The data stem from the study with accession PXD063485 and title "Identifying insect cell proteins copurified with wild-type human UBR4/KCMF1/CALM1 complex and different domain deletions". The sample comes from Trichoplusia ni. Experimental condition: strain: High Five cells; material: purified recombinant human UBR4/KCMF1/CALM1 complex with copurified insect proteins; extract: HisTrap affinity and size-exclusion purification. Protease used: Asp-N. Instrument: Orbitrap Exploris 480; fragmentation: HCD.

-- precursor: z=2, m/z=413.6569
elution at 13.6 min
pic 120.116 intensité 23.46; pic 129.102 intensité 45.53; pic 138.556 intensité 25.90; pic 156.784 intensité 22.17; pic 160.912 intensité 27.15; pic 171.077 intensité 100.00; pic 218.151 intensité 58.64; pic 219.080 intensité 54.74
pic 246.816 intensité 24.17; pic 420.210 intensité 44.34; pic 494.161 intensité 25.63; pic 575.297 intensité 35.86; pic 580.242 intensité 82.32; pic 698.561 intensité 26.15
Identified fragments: 218.151 y(2) +AK; 420.210 y(4) +SD; 580.242 y(5) +C(cam); 129.102 y(1)-H2O; 219.080 a(2)
Call: DMC(cam)SDAK
Probability correct: 0.99
Elemental formula: C30H51N9O14S2
Calculated monoisotopic mass: 825.2997 Da
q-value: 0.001
Neutral mass: 825.299 Da
Order not fixed by the main ion series: D1-M2, S4-D5, A6-K7